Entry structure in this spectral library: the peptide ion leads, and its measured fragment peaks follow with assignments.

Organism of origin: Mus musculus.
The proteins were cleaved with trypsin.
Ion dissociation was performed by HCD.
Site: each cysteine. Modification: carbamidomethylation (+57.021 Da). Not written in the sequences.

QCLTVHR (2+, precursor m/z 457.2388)
799.426[7.7]  785.410[15.5](y(6))  729.390[10.2]  698.378[16.3]  697.375[5.6]  671.363[18.3]  664.342[100.0]  625.379[48.7](y(5))
616.306[67.3]  607.321[11.5]  580.310[11.7]  519.254[7.8]  512.295[54.9](y(4))  508.300[23.9]  486.202[6.8](b(4)-NH3)  468.191[7.6]
451.267[11.4](internal LTVH)  448.233[55.2](precursor-H2O++)  440.227[9.9]  411.247[24.6](y(3))  409.231[9.9]  401.204[69.0]  400.711[5.3]  356.193[6.2]
338.183[9.1](internal TVH)  318.678[5.7]  312.178[27.7](y(2))  308.656[14.3]  298.177[5.3]  296.996[10.9]  295.152[7.1](y(2)-NH3)  289.097[7.1](b(2))
277.155[6.7]  272.172[17.2]  272.070[26.2](b(2)-NH3)  271.086[9.7](b(2)-H2O)  269.143[5.2]  251.151[26.0]  249.160[15.9]  244.075[13.0]
243.091[13.8]  238.119[6.6]  237.135[5.3]  234.124[12.7]  232.141[18.3]  223.155[10.5]  215.139[6.1]  195.088[6.9]
187.144[8.0]  185.092[30.1]  183.149[6.0]  175.119[62.7](y(1))  166.061[28.9]  158.093[6.4](y(1)-NH3)  157.097[18.6]  147.113[6.9]
146.093[9.0]  136.076[22.8]  129.102[15.3]  129.066[21.7]  120.081[6.6]  112.087[5.4](imm R-NH3)  110.071[51.6](imm H)  101.071[11.7](a(1))
Chance of being right: 99%

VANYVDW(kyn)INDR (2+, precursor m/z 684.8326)
1280.556[6.7]  1269.586[12.1](y(10))  1252.564[4.0](y(10)-NH3)  1198.549[29.1](y(9))  1181.524[6.5](y(9)-NH3)  1094.488[4.0]  1084.506[33.8](y(8))  931.426[3.4]
921.443[82.3](y(7))  904.416[2.3](y(7)-NH3)  822.374[100.0](y(6))  805.347[4.5](y(6)-NH3)  804.365[3.6](y(6)-H2O)  707.347[57.0](y(5))  690.320[12.3](y(5)-NH3)  517.273[13.8](y(4))
502.266[6.2]  448.219[9.9](b(4))  431.192[3.6](b(4)-NH3)  429.088[1.9]  420.224[15.2](a(4))  405.176[2.0](internal VDW(kyn))  404.188[15.1](y(3))  403.198[15.3]
387.162[6.5](y(3)-NH3)  377.182[8.3](internal NYV)  360.156[2.2]  359.029[3.4]  355.070[2.7]  349.151[11.4](internal ANY)  339.202[1.8]  332.161[2.7]
321.155[1.8]  306.108[3.7](internal DW(kyn))  304.129[5.2]  290.146[3.5](y(2))  289.154[2.1]  285.156[41.7](b(3))  278.113[13.9](internal NY)  263.139[2.7](internal YV)
250.119[36.1](internal NY-CO)  240.134[3.8]  235.144[5.2](internal YV-CO)  233.092[6.0]  225.159[2.0]  186.087[13.6](internal AN)  175.119[31.8](y(1))  174.054[2.0]
171.113[36.3](b(2))  169.060[1.8]  158.092[3.4](y(1)-NH3)  147.113[3.8]  146.060[2.9]  143.118[29.5](a(2))  141.065[2.0]  136.076[19.2](imm Y)
130.086[2.0]  129.102[5.3]  120.501[1.9]  120.081[6.1]  112.086[1.7](imm R-NH3)  110.071[2.5]  102.382[4.2]  101.071[1.9]
Chance of being right: 90%

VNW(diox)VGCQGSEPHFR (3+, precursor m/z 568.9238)
1273.575[5.4](y(11))  1174.506[36.0](y(10))  1117.485[9.1](y(9))  957.454[31.0](y(8))  940.429[16.6](y(8)-NH3)  835.467[5.9]  829.396[75.0](y(7))  812.489[8.9]
772.375[24.0](y(6))  699.403[12.7]  685.343[16.7](y(5))  637.291[7.8](y(11)++)  587.757[15.8](y(10)++)  586.319[31.3]  579.746[5.2]  559.245[5.6](y(9)++)
556.299[100.0](y(4))  539.272[5.7](y(4)-NH3)  538.809[11.5]  505.277[8.1]  486.235[5.8]  470.717[15.1](y(8)-NH3++)  470.225[7.7](y(8)-H2O++)  459.246[12.7](y(3))
432.188[42.5](b(3))  415.161[12.2](b(3)-NH3)  404.194[6.1](a(3))  378.215[7.0]  346.118[5.6](internal GCQ)  333.119[29.3](internal NW(diox))  327.130[5.8]  322.188[19.9](y(2))
301.131[5.5]  290.150[18.9]  289.097[5.6](internal CQ)  278.653[16.5](y(4)++)  273.123[5.2]  265.130[8.2]  231.145[7.1]  218.060[16.7](internal GC)
214.119[34.6](b(2))  204.134[7.0]  202.050[13.4]  201.033[6.3]  197.092[13.2](b(2)-NH3)  191.082[6.3]  190.064[6.2](internal GC-CO)  186.124[10.2](a(2))
185.092[6.3]  175.119[22.9](y(1))  174.055[25.8]  169.097[11.9]  147.113[9.6]  146.060[7.8]  136.076[14.9]  133.043[12.2](imm C(cam))
132.077[15.5]  129.102[13.9]  127.050[5.3]  120.081[7.9](imm F)  115.050[5.3]  110.071[10.0](imm H)  102.055[12.7](imm E)  101.071[33.6](imm Q)
Chance of being right: 90%